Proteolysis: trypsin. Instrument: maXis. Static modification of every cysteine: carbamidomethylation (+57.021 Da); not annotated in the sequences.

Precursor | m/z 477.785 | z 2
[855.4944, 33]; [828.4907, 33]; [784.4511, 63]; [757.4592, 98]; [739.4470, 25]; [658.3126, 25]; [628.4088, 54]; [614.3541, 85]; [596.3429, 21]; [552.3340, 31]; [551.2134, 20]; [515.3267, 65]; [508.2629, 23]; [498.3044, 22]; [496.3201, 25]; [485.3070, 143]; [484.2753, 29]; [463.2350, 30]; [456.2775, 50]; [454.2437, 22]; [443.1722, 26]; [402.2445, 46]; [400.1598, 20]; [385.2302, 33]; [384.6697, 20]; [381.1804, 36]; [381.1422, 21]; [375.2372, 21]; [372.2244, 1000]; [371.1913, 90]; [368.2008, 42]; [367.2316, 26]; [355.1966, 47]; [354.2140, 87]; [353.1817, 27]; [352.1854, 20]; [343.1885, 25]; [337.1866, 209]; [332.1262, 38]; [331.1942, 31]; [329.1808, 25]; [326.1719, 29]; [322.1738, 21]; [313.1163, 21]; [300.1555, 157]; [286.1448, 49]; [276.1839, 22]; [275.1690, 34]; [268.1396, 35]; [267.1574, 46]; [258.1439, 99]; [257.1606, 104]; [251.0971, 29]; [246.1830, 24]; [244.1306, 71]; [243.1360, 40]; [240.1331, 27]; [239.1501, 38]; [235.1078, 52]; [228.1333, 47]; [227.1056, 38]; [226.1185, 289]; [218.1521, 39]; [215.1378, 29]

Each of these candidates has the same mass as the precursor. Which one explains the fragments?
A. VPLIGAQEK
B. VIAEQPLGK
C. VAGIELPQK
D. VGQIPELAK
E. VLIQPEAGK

C

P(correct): 99%
Peak labels: 228.1333: b3; 257.1606: y2-18; 258.1439: y2-17; 275.1690: y2; 300.1555: internal-GIE; 354.2140: y3-18; 355.1966: y3-17; 371.1913: internal-AGIE; 372.2244: y3; 485.3070: y4; 596.3429: y5-18; 614.3541: y5; 784.4511: y7; 855.4944: y8